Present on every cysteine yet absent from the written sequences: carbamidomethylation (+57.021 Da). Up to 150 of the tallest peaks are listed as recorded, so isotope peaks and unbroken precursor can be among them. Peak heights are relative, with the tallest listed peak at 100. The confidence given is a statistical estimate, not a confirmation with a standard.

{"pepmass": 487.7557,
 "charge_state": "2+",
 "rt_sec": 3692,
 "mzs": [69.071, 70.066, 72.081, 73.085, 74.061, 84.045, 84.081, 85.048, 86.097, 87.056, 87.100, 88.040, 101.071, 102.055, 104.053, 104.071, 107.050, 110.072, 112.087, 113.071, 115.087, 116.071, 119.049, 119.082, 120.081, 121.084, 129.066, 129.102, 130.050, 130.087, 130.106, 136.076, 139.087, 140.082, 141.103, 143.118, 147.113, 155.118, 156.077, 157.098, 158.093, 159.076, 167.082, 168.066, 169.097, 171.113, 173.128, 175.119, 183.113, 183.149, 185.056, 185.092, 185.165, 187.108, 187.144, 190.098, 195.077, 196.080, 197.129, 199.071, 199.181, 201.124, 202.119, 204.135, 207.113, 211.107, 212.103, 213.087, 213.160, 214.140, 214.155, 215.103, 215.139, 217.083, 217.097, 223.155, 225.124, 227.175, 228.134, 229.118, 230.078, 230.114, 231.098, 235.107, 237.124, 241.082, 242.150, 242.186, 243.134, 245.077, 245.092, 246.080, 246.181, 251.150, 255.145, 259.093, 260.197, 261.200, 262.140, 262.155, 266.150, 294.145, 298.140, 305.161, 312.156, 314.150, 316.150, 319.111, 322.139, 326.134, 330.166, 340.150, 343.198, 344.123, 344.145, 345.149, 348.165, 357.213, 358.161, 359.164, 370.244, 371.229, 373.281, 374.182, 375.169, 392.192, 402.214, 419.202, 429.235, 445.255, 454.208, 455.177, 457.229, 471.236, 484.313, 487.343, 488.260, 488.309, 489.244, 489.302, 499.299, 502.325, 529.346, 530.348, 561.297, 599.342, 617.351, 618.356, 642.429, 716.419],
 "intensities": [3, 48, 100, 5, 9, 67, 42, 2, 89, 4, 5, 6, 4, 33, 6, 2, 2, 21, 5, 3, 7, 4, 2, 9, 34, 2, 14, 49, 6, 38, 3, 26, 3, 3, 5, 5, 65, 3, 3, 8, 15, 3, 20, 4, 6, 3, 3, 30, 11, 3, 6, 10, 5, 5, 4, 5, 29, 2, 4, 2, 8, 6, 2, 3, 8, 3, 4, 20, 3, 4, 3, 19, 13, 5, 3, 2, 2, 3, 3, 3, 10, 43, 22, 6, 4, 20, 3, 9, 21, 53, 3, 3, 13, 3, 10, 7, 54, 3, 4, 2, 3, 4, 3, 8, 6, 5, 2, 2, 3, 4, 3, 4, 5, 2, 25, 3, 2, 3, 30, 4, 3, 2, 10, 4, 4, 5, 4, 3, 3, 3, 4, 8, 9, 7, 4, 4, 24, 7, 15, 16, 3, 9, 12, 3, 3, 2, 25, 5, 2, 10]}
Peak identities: imm V 72.08 | imm L/I 86.10 | imm E-H2O 84.05 | y1 147.11 | y2 260.20 | y1-H2O 129.10 | imm K-NH3 84.08 | y1-NH3 130.09 | a1 102.06 | b3 358.16 | y5 617.35 | int EVD 344.15 | a2 231.10 | b2-H2O 241.08 | y6 716.42 | y3 373.28 | y2-H2O 242.19 | int VDEL 457.23 | y4 502.33 | b4-H2O 455.18 | b2 259.09 | imm D 88.04 | imm L/I+i 87.10 | y5+i 618.36 | imm V+i 73.09 | y4-H2O 484.31 | b3-H2O 340.15 | int EVD-H2O 326.13 | b3+i 359.16 | int EVD+i 345.15 | a3 330.17 | y2+i 261.20 | y1-H2O+i 130.11 | imm E-H2O+i 85.05 | y5-H2O 599.34
Possible sequences:
1) EEVDELIK 99%
PTMs: none
Theoretical neutral mass: 973.4968 Da
Precursor mass error: +0.1 ppm
Cleavages seen: 6 of 7
Residues the ladder does not order: none

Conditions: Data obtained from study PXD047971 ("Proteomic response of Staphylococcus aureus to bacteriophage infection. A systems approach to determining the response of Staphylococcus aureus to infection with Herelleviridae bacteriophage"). The sample was obtained from Staphylococcus aureus. Sample details: strain: SA191REV (sequence type 239); material: cells; medium: LB. Enzyme used for proteolysis: trypsin. The data come from Q Exactive HF.